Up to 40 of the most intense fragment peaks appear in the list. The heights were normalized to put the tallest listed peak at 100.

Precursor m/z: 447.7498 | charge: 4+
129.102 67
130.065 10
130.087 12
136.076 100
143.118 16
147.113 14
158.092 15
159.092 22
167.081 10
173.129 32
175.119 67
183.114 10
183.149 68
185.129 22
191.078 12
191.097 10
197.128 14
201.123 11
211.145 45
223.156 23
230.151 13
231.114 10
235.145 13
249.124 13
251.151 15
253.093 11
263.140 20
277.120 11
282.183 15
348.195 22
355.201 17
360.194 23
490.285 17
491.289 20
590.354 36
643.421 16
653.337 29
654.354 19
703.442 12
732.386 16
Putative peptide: SIPAYKPLSVSGYHIR (tentative)
Observed mass: 1786.970 Da
Identified fragments:
* 136.076 = imm. Y
* 158.092 = y1-NH3
* 173.129 = a2
* 175.119 = y1
* 183.114 = b2-H2O
* 201.123 = b2
* 282.183 = int(IPA)
* 732.386 = y6

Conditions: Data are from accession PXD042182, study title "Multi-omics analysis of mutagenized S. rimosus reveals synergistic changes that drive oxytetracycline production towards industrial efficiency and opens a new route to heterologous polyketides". The sample was prepared from Streptomyces rimosus subsp. rimosus. Glass-bead lysis in ammonium bicarbonate, trifluoroethanol, DTT/iodoacetamide, trypsin digestion, SepPak cleanup; nanoLC C18 67 min gradient on Q Exactive Plus, data-dependent top 10 HCD; MaxQuant label-free quantification. Recorded for this sample: material: cells. Digest: trypsin. Fragment peaks have been charge-reduced to 1+ wherever their charge could be determined.